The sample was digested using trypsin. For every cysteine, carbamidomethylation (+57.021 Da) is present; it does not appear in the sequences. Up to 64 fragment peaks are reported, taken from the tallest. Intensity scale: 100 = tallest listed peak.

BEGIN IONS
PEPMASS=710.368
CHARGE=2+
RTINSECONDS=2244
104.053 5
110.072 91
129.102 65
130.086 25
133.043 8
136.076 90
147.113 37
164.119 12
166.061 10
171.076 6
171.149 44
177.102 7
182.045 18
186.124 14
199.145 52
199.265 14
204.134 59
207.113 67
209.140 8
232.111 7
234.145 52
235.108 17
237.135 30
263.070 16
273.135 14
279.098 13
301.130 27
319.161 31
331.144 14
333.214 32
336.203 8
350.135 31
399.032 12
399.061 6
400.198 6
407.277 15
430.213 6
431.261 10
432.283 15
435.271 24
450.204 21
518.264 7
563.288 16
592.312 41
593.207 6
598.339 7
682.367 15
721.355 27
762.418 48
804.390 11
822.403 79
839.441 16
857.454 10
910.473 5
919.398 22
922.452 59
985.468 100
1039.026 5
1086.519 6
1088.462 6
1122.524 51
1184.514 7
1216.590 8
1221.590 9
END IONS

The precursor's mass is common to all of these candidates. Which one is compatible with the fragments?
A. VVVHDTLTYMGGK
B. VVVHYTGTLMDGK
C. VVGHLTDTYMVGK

Answer: B (VVVHYTGTLMDGK).

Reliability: 99%
What each peak is: 985.468: y9; 110.072: immonium H; 136.076: immonium Y; 822.403: y8; 129.102: y1-18; 204.134: y2; 199.145: b2; 1122.524: y10; 171.149: a2; 147.113: y1; 319.161: y3; 237.135: int(VH); 721.355: y7; 301.130: int(HY); 130.086: y1-17; 435.271: b4; 450.204: y4; 563.288: y5; 839.441: b8-18; 407.277: a4; 186.124: y2-18; 273.135: int(HY-28); 804.390: y8-18; 857.454: b8; 1221.590: y11; 336.203: int(VVH); 209.140: int(VH-28); 598.339: b5; 400.198: int(VHY); 104.053: immonium M